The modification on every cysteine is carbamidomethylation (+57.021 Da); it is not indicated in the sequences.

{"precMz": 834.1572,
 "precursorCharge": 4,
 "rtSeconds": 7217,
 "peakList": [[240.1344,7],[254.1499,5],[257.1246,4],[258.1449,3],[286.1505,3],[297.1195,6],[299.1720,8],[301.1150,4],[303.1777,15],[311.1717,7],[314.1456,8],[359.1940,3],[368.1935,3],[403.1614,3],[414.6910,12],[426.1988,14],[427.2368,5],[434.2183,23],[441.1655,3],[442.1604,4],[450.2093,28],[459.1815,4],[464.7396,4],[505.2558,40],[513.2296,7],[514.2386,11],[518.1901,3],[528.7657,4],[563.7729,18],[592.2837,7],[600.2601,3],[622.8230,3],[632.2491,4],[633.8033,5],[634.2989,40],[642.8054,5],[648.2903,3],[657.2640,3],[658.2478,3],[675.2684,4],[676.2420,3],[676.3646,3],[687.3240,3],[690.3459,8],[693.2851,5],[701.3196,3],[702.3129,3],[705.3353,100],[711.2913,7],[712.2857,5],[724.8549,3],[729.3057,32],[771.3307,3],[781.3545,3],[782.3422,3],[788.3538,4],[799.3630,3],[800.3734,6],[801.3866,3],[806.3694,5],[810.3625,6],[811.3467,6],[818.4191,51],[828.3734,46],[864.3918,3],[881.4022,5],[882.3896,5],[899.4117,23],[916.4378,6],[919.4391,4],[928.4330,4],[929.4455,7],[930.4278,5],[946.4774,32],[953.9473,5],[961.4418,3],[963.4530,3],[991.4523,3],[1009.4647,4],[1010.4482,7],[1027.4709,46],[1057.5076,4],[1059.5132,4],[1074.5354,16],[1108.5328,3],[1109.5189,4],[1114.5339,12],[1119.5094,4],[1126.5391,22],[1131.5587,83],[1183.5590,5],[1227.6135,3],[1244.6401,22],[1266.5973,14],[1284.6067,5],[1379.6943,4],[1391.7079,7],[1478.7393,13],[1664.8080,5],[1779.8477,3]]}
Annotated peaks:
| m/z | ion |
|---|---|
| 303.1777 | y2 |
| 434.2183 | y3 |
| 505.2558 | y4 |
| 634.2989 | y5 |
| 705.3353 | y6 |
| 818.4191 | y7 |
| 946.4774 | y8 |
| 1074.5354 | y9 |
| 1131.5587 | y10 |
| 1244.6401 | y11 |
| 622.8230 | y11²⁺ |
| 1391.7079 | y12 |
| 1478.7393 | y13 |
| 1664.8080 | y15 |
| 311.1717 | b3 |
| 426.1988 | b4 |
| 513.2296 | b5 |
| 600.2601 | b6 |
| 729.3057 | b7 |
| 828.3734 | b8 |
| 899.4117 | b9 |
| 1027.4709 | b10 |
| 1126.5391 | b11 |
| 1183.5590 | b12 |
| 1284.6067 | b13 |
| 286.1505 | y2-NH3 |
| 687.3240 | y6-H2O |
| 801.3866 | y7-NH3 |
| 929.4455 | y8-NH3 |
| 464.7396 | y8-H2O²⁺ |
| 1057.5076 | y9-NH3 |
| 528.7657 | y9-H2O²⁺ |
| 1114.5339 | y10-NH3 |
| 1227.6135 | y11-NH3 |
| 916.4378 | y17-H2O²⁺ |
| 711.2913 | b7-H2O |
| 712.2857 | b7-NH3 |
| 810.3625 | b8-H2O |
| 811.3467 | b8-NH3 |
| 881.4022 | b9-H2O |
| 882.3896 | b9-NH3 |
| 1009.4647 | b10-H2O |
| 1010.4482 | b10-NH3 |
| 1108.5328 | b11-H2O |
| 1109.5189 | b11-NH3 |
| 1266.5973 | b13-H2O |
| 800.3734 | a8 |
| 240.1344 | internal VGT-H2O |
| 257.1246 | internal QQ |
| 258.1449 | internal VGT |
| 299.1720 | internal VAQ |
| 301.1150 | internal NGE |
| 314.1456 | internal GQQ |
| 359.1940 | internal GTIS |
Ranking: {"PVNDSSEVAQVGTISANGESFIGQQIAEAMQR": "secure"}
Monoisotopic mass: 3332.5943 Da | Error: +1.6 ppm | Explained intensity: 78% | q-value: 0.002 | Measured neutral mass: 3332.600 Da | Stretches of unproven order: P1-N3, I14-N17, G18-E19, Q31-R32

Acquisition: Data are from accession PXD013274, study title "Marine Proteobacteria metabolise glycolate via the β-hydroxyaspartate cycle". The material is from Paracoccus denitrificans PD1222. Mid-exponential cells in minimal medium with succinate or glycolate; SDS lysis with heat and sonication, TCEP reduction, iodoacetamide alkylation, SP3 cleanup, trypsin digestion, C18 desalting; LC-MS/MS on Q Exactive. The sample: strain: PD1222; material: cells; time: mid-exponential phase; extract: SDS lysate, tryptic peptides (SP3). Proteins were proteolysed with trypsin. Run on Q Exactive.